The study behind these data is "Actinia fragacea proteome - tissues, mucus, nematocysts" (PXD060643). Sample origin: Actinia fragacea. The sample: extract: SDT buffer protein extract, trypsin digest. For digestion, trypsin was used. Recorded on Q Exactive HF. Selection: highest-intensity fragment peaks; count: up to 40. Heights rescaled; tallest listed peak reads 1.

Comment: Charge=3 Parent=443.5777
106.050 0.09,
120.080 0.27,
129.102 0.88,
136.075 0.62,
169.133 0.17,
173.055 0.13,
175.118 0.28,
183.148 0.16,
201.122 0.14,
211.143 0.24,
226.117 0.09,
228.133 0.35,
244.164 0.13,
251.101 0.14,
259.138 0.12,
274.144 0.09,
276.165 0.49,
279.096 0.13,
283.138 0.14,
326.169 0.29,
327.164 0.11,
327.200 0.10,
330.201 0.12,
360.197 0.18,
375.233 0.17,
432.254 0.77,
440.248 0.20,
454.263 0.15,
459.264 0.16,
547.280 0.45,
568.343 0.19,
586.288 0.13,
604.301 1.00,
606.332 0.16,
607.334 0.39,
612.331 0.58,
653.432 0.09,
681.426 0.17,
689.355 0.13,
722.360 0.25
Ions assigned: y1 175.12, y2 276.17, y3 375.23, y4 432.25, y5 547.28, y5++ 274.14, y6 604.30, b6 612.33, y2-NH3 259.14, y6-H2O 586.29, PLD internal 326.17, TKP internal 327.20, KPLD internal 454.26
Hits:
1. GTKPLDLGN(+0.98)GVTR: 0.99
Modifications: deamidation on N9
Formula: C56H97N17O20
Calculated mass: 1327.7096 Da
Error: +1.3 ppm
Share of listed intensity explained: 44%
Backbone bonds with an ion: 7 of 12
Protein: Fumarylacetoacetase (LOC116295459, A0A6P8HUT2)
Location: 369-381
Order not fixed by the main ion series: G1-D6